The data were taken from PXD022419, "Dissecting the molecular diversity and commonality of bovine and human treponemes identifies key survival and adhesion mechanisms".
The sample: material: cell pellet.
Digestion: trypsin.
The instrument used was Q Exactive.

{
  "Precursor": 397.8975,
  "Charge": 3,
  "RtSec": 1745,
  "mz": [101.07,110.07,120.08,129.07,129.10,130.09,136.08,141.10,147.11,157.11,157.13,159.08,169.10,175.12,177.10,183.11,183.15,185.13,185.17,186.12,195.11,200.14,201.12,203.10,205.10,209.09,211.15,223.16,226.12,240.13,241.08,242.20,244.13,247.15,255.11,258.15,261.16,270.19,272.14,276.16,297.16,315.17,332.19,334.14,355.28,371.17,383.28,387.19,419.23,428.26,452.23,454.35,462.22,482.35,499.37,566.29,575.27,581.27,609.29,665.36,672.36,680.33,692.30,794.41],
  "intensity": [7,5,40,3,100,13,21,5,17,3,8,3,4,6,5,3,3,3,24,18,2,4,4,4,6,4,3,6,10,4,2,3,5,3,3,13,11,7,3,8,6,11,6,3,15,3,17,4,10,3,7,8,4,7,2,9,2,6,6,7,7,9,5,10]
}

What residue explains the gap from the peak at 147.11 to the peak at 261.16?
Observed difference: 114.05. Matching residue: asparagine (N). Residue mass: 114.04.

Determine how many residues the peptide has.
11 amino acid residues.

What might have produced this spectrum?
VIGKEVFSANK (99%)

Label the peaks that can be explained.
129.10 = y1-H2O, 120.08 = imm F, 185.17 = a2, 147.11 = y1, 130.09 = y1-NH3, 315.17 = y3-NH3, 261.16 = y2, 419.23 = y4, 794.41 = y7, 566.29 = y5, 665.36 = y6, 332.19 = y3, 244.13 = y2-NH3

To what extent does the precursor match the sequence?
The deviation from the calculated m/z of 397.8959 is +4.0 ppm.